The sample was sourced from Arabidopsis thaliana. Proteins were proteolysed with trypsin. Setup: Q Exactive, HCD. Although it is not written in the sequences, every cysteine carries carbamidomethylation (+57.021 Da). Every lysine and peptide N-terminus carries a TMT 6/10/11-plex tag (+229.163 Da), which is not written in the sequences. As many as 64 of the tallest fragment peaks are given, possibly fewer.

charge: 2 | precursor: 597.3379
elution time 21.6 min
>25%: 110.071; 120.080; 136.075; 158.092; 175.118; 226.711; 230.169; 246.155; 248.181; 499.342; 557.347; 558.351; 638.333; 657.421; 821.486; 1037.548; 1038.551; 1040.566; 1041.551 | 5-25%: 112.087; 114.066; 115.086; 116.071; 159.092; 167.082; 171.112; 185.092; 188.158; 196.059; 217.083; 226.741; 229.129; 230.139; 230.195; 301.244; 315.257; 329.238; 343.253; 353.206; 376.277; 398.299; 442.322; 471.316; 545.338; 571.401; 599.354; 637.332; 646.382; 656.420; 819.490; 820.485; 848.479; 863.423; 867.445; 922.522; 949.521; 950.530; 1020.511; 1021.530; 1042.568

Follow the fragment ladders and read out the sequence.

The precursor ion (m/z 597.3379, charge 2+) has a neutral mass of 1192.661 Da.

y series, reading in from the C-terminus, initial value water plus a proton (19.018):
y1 175.118: +156.100 = R
y2 246.155: +71.037 = A
y(n) 637.332: +391.177 = an open gap
From the end of the y ladder to the whole peptide (MH+): 556.34 = an open gap

The b ions, taken from the N-terminus, build up from a proton (1.007):
b1 329.238: +328.231 = V with the terminal +229.16
b2 442.322: +113.084 = L/I
b3 557.347: +115.025 = D
b4 656.420: +99.073 = V
b5 819.490: +163.070 = Y
Taking water and the last b ion from MH+ leaves 356.17 = an open gap

Joining the ladders at b 819.490 and y 246.155: 129.03 = E

Peptide matched to the spectrum: VLDVYEAR, computed mass 1192.665 Da. The mass differences alone cannot distinguish L from I.

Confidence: very strong, 99%
Identified fragments: {"230.169": "whole tag", "175.118": "y1", "246.155": "y2", "136.075": "immonium Y", "557.347": "b3", "158.092": "y1-NH3", "301.244": "a1", "329.238": "b1", "637.332": "y5", "656.420": "b4", "229.129": "y2-NH3", "442.322": "b2", "112.087": "immonium R-NH3", "819.490": "b5"}